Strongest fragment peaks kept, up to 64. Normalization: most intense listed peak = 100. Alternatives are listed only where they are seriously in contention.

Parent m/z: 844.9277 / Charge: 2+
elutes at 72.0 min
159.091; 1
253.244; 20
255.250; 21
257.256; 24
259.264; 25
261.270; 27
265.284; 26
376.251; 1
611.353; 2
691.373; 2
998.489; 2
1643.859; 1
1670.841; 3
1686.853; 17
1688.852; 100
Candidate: [+304.2071]-AWEGGTGDC[+57.0215]K[+304.2071]
Certainty: good
Modified residues: a TMTpro tag on the N-terminus, carbamidomethylation on C9 and a TMTpro tag on K10
Chemical formula: C60[13C]14H115N15[15N]4O23S
Mass error: -4.5 ppm
Cleavages seen: 3 of 9
Order taken from the database: W2-E3, G4-D8, C9-K10
Labelled peaks: 159.091: immonium W, 376.251: b1, 611.353: y2, 691.373: b3, 998.489: y7, 1688.852: prec

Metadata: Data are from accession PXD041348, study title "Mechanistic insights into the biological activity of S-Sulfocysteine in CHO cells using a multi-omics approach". Sample origin: Cricetulus griseus. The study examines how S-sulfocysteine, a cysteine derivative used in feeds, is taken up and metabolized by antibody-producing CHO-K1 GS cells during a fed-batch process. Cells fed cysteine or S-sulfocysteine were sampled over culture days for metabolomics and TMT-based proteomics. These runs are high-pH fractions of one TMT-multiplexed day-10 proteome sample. Cell pellets lysed in RIPA, reduced/alkylated, on-bead trypsin digestion (KingFisher), TMTpro 16plex labeling, mixed, high-pH reversed-phase fractionation; nanoLC on Aurora C18 column with timsTOF Pro in DDA-PASEF positive mode. Experimental condition: run type: fraction series; strain: CHO-K1 GS; material: cells; extract: tryptic peptides, high pH reversed-phase fraction; fraction: fraction 3. Enzyme: trypsin. Mass spectrometer: timsTOF Pro.